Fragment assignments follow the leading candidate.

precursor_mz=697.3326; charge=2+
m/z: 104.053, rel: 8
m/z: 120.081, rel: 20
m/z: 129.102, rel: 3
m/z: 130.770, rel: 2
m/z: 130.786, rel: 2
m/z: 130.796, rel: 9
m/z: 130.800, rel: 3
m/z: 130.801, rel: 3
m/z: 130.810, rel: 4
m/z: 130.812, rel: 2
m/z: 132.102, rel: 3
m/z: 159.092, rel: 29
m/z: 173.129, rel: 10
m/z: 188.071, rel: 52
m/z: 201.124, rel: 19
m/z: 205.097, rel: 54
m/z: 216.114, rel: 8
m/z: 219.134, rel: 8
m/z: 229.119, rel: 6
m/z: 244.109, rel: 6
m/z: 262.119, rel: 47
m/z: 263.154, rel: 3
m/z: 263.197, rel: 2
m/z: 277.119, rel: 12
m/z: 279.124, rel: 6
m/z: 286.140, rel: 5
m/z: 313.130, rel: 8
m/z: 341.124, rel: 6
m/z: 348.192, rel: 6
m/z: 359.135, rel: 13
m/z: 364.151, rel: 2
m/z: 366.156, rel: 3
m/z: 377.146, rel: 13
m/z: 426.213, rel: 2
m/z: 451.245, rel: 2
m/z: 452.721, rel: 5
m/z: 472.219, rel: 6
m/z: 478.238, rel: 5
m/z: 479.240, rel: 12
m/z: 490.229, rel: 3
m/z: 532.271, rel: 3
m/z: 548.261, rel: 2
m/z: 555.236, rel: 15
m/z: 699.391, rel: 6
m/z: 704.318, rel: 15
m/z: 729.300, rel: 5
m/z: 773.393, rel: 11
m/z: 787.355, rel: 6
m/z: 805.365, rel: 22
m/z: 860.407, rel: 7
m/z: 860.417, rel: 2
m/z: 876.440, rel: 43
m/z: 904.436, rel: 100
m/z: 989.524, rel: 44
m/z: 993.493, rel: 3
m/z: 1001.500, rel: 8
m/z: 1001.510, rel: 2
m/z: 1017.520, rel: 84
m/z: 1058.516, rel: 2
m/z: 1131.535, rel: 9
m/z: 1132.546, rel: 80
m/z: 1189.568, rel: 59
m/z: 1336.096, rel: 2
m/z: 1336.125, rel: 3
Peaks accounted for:
* 205.10 = y1+
* 262.12 = y2+
* 377.15 = y3+
* 490.23 = y4+
* 532.27 = b4+
* 704.32 = b6+
* 805.37 = b7+
* 904.44 = b8+
* 452.72 = b8++
* 1017.52 = b9+
* 1132.55 = b10+
* 1189.57 = b11+
* 244.11 = y2-H2O+
* 359.14 = y3-H2O+
* 472.22 = y4-H2O+
* 787.36 = b7-H2O+
* 876.44 = a8+
* 989.52 = a9+
* 173.13 = int TV-CO
* 201.12 = int TV
* 229.12 = int ID
* 286.14 = int IDG
* 104.05 = imm. M
* 120.08 = imm. F
* 159.09 = imm. W
Proposed peptides:
1) MPFRGDTVIDGW [fairly high, 85%]
2) MPFRDGTVIDGW [very low, 10%]
Modified residues: none | Calculated mass: 1392.6496 Da | Mass error: +0.7 ppm | Intensity explained: 74% | Neutral mass: 1392.651 Da | Residues the ladder does not order: M1-R4, G5-D6

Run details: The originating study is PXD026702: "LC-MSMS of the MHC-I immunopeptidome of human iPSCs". Species of origin: Homo sapiens. The study profiles MHC class I-presented peptides of human induced pluripotent stem cells to find pluripotency-associated peptides that could serve as shared tumor-specific antigens. Three iPSC lines were analysed either untreated or after interferon gamma treatment to raise MHC-I levels, each in two technical injections. Sample details: strain: Fibro-iPSC; material: cells; treatment: interferon gamma; dose: 40 ng/mL; time: 72 hours; extract: MHC class I immunoprecipitation (W6/32). Enzyme field: none; sample not digested. The experiment used Q Exactive HF as its mass spectrometer.